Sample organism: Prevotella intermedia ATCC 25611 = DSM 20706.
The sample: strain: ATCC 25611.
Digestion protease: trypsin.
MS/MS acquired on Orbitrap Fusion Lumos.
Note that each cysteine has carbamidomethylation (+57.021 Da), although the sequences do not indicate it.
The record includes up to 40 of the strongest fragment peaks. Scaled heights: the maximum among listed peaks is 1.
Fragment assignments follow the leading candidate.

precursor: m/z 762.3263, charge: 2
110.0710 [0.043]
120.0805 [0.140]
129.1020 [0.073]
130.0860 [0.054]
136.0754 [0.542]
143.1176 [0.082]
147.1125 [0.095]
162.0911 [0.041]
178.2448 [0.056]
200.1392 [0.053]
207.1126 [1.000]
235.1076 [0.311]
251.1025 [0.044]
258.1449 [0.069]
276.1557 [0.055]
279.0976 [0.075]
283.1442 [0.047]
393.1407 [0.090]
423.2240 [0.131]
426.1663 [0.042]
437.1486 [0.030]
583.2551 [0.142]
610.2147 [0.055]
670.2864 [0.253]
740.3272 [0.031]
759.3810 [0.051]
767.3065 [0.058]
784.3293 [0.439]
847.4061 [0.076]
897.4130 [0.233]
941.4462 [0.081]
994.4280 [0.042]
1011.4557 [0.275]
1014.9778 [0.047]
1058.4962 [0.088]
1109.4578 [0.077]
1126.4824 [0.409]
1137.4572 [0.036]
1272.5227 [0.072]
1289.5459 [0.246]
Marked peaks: y1 +K (147.1125), y2 +E (276.1557), y3 +F (423.2240), y4 +C (583.2551), y5 +S (670.2864), y6 +N (784.3293), y7 +L (897.4130), y8 +N (1011.4557), y9 +D (1126.4824), y10 +Y (1289.5459), b2 +SF (235.1076), b6 (740.3272), y1-H2O (129.1020), y1-NH3 (130.0860), y2-H2O (258.1449), y6-NH3 (767.3065), y8-NH3 (994.4280), y9-NH3 (1109.4578), y10-NH3 (1272.5227), b5-NH3 (610.2147), a2 (207.1126), int(YD-CO) (251.1025), int(YD) (279.0976), int(YDN) (393.1407), int(FYD) (426.1663), int(CFE) (437.1486), imm F (120.0805), imm Y (136.0754)
Best hit: SFYDNLNSCFEK (99%)
PTMs: only the fixed ones; Formula: C67H94N16O23S; Calculated mass: 1522.6398 Da; Precursor error: -1.2 ppm; Matched intensity: 88%; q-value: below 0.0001; Protein match: Cell division protein FtsA (ftsA, A0A2M8TW97); Neutral mass: 1522.638 Da